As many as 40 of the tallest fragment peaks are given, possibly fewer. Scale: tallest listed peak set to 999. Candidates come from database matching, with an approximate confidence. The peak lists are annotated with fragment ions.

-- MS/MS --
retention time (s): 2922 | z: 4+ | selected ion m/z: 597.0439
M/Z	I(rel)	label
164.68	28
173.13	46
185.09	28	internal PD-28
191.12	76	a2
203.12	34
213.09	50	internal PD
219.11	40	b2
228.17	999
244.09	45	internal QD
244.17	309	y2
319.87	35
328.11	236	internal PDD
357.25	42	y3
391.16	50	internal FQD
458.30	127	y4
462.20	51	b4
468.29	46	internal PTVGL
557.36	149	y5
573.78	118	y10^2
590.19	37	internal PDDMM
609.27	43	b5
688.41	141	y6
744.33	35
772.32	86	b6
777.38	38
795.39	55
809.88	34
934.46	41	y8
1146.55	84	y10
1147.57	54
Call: AFQDFYPTVGLPDDMMVTLPK - firm, 99%
Modified residues: none
Precursor error: +1.4 ppm
Matched intensity: 57%
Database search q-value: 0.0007
Source protein: Lipocalin 15 (LCN15, A0A9L0RF79)
Protein positions: 142-162
Species: Equus caballus
Observed mass: 2384.146 Da

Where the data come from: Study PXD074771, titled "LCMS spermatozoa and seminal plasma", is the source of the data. The specimen is from Equus caballus. Ejaculates separated into seminal plasma and sperm pellet; proteins digested and analysed by Vanquish nanoLC with Orbitrap Exploris 240 in DDA mode; Sequest HT search against horse UniProt proteome, 1% FDR. Recorded for this sample: material: seminal plasma. The protein sample was treated with trypsin for digestion. Fragmentation type: HCD.